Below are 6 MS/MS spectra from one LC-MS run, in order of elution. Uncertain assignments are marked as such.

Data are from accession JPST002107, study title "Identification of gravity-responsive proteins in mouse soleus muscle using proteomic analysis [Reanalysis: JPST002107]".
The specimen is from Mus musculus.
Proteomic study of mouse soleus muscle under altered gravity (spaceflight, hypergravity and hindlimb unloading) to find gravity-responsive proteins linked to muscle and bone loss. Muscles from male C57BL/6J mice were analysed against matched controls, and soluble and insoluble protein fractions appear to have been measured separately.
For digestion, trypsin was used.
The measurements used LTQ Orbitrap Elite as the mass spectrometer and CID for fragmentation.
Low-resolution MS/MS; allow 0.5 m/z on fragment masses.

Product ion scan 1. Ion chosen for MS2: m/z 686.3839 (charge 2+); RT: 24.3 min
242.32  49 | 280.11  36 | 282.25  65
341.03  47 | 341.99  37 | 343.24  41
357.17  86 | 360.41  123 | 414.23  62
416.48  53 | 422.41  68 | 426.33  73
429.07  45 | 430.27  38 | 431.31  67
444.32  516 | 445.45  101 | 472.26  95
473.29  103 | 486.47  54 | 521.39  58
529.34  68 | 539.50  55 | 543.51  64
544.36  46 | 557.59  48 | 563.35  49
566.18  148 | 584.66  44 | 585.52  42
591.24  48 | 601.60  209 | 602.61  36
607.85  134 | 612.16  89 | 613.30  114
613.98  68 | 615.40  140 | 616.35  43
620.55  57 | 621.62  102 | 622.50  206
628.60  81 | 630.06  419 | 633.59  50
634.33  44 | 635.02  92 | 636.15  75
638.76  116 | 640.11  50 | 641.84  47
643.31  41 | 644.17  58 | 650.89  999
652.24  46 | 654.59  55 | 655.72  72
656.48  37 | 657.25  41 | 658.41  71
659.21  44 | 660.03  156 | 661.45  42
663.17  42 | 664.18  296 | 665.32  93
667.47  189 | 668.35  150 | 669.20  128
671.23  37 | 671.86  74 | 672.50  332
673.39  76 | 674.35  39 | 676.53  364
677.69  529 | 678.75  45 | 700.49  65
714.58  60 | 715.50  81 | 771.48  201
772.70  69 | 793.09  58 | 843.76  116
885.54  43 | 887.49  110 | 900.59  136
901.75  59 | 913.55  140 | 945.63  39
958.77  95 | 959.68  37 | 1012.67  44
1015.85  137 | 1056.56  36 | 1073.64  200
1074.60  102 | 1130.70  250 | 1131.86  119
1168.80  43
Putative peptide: no confident match

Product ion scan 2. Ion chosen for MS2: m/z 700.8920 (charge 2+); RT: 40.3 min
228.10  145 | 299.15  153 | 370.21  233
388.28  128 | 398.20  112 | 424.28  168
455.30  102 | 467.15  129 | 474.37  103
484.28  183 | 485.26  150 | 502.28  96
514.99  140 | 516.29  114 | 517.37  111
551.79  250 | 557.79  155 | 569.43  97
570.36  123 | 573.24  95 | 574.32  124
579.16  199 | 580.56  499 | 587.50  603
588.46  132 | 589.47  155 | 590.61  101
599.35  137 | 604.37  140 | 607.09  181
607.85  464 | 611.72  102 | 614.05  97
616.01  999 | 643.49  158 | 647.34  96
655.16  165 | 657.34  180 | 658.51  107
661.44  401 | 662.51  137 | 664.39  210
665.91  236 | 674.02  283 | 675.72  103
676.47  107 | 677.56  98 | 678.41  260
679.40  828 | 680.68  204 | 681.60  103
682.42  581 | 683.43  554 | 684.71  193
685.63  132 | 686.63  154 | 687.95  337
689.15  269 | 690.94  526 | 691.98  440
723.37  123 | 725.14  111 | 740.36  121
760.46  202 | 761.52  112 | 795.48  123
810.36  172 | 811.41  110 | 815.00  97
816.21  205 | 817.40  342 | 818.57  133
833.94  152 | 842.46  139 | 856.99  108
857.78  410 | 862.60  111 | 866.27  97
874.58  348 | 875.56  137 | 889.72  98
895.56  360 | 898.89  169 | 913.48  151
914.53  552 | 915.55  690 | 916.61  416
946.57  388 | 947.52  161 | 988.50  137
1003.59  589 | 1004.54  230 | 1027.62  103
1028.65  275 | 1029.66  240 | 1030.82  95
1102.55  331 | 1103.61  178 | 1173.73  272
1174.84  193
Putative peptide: GLAGVENVSE[Carbamidomethyl]LKK
Estimated probability: 60%
Next best: GLAGVENVSELK[Carbamidomethyl]K (confidence 10%); something unlisted (confidence 30%)
Peak assignments, taking the likeliest candidate: y3 +LKK = 388.28 | y4 +E[Carbamidomethyl] = 574.32 | y5 +S = 661.44 | y6 +V = 760.46 | y7 +N = 874.58 | y8 +E = 1003.59 | y9 +V = 1102.55 | y10 2+ +G = 580.56 | y11 2+ +A = 616.01 | b4 = 299.15 | b5 +V = 398.20 | b8 +ENV = 740.36 | b8-NH3 = 723.37 | b9-NH3 = 810.36 | a5 or y3-H2O = 370.21 | y5 13C = 662.51 | y6 13C = 761.52 | b9-NH3 13C = 811.41 | y7 13C = 875.56 | y8 13C = 1004.54 | y9 13C = 1103.61

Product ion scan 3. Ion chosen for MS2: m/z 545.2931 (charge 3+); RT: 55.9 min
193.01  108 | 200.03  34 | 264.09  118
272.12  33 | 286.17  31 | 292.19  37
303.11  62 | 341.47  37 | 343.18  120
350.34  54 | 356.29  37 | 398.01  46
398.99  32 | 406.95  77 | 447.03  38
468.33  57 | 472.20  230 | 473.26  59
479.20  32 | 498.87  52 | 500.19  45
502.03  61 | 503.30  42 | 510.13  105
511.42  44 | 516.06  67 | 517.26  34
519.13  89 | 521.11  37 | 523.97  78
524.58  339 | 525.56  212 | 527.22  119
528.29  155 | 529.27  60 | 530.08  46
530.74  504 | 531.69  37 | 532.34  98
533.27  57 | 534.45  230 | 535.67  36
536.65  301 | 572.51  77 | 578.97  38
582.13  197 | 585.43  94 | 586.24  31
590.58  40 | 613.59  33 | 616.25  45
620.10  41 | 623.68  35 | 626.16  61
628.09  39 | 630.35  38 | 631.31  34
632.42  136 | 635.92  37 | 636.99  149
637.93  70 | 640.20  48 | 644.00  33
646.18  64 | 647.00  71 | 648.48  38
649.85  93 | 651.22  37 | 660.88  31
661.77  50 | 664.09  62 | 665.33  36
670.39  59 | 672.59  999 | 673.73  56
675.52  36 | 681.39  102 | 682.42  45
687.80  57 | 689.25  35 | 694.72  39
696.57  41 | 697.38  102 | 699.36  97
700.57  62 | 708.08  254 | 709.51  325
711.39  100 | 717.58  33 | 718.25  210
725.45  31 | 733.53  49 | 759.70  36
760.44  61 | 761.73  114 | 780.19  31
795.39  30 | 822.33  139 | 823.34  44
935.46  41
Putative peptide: unknown

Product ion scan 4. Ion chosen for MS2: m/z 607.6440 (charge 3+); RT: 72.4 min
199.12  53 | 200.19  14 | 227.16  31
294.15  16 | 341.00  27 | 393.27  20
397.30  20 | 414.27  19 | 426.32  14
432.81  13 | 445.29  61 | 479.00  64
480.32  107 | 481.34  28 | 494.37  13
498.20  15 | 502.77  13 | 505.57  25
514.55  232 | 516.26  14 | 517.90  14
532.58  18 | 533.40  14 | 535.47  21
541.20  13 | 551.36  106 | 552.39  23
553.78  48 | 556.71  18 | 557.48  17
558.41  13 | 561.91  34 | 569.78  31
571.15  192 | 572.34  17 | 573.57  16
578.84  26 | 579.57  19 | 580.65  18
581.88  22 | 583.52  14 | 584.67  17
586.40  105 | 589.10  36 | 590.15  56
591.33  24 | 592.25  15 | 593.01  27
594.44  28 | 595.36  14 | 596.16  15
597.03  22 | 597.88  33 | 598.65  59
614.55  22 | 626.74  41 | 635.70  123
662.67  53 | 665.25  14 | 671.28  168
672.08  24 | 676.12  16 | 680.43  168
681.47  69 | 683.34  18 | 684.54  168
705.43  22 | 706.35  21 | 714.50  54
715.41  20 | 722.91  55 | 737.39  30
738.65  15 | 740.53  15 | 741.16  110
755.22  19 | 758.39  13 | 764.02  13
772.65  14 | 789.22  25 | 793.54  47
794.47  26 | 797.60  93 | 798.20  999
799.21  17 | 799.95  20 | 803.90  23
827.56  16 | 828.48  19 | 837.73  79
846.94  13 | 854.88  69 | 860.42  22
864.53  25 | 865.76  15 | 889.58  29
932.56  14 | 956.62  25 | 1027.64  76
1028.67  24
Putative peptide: TIR[Deamidated]PMDIEAIEASVM[Oxidation]K
Estimated probability: 20%
Next best: TIRPMDIEAIEASVM[Oxidation]K isolated at M+1 (confidence 5%); something unlisted (confidence 75%)
Peak assignments, taking the likeliest candidate: y4 = 480.32 | y5 +A = 551.36 | y6 +E = 680.43 | y7 +I = 793.54 | y8 +A = 864.53 | y14 2+ = 803.90 | b9 2+ = 514.55 | b10 2+ +I = 571.15 | b11 2+ +E = 635.70 | b12 2+ +A = 671.28 | y4 13C = 481.34 | y5 13C = 552.39 | y6 13C = 681.47 | y7 13C = 794.47

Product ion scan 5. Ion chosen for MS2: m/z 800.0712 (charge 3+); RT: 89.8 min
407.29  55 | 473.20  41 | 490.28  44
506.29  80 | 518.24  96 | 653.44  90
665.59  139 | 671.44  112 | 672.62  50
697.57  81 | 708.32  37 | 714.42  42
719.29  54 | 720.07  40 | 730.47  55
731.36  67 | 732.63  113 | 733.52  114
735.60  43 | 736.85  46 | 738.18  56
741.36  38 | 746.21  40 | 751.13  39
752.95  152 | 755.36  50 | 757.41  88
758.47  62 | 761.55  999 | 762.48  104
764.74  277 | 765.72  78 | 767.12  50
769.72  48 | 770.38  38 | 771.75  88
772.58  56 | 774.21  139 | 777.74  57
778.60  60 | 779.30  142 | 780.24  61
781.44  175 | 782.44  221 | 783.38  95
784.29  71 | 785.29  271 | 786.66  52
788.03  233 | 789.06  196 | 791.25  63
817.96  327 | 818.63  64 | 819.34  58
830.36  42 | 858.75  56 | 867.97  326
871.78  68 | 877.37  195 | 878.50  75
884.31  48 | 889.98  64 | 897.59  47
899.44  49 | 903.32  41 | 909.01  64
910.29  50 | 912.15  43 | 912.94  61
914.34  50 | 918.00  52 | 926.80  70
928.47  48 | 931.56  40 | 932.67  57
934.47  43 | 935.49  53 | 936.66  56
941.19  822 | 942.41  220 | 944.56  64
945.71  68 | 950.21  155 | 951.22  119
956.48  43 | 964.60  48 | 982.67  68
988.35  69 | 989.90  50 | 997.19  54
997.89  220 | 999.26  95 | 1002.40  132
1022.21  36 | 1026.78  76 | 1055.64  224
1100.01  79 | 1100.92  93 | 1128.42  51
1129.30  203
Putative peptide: AAFDIFVLGAEDGC[Carbamidomethyl]ISTK[Carbamidomethyl]ELGK
Estimated probability: 25%
Next best: AAFDIFVLGAEDGC[Carbamidomethyl]ISTKE[Carbamidomethyl]LGK (confidence 10%); something unlisted (confidence 65%)
Peak assignments, taking the likeliest candidate: y6 = 732.63 | y12 2+ = 697.57 | y14 2+ +GA = 761.55 | y15 2+ +L = 817.96 | y17 2+ +FV = 941.19 | y18 2+ +I = 997.89 | b6 = 665.59 | b7 +V = 764.74 | b7 13C = 765.72

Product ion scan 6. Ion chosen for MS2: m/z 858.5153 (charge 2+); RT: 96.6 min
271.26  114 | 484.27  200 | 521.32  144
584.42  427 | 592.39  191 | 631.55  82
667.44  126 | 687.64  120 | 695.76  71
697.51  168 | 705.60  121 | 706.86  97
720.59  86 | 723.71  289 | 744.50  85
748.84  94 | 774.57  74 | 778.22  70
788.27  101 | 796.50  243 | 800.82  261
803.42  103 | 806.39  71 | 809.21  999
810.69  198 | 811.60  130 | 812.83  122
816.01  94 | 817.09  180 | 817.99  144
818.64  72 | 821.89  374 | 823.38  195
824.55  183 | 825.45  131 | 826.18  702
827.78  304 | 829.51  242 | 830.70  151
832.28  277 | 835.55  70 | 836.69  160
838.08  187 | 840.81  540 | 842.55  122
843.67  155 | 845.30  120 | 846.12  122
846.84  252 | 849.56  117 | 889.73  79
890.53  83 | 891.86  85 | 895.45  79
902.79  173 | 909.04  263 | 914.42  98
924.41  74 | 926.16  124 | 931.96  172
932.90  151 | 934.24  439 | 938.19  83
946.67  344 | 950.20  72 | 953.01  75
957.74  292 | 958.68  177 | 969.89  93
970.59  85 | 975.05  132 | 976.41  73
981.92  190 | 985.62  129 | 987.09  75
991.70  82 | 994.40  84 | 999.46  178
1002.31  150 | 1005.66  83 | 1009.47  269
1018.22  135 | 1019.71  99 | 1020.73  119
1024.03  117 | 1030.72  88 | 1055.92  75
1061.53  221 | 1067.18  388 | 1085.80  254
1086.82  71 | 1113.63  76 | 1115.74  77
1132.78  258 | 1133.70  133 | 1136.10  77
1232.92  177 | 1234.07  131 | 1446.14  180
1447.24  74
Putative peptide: [Carbamidomethyl]-NVNVFKFIIPQIVK
Estimated probability: 35%
Next best: something unlisted (confidence 65%)
Peak assignments: y5 = 584.42 | y6 +I = 697.51 | y7 +I = 810.69 | y8 +F = 957.74 | y9 +K = 1085.80 | y10 +F = 1232.92 | y12 2+ +NV = 723.71 | b2 +[Carbamidomethyl]-NV = 271.26 | b4 +NV = 484.27 | b5 +F = 631.55 | b8 +KFI = 1019.71 | b9 +I = 1132.78 | b9-NH3 = 1115.74 | a8 = 991.70 | precursor-H2O 2+ = 849.56 | y7 13C = 811.60 | y8 13C = 958.68 | y9 13C = 1086.82 | b9 13C = 1133.70 | y10 13C = 1234.07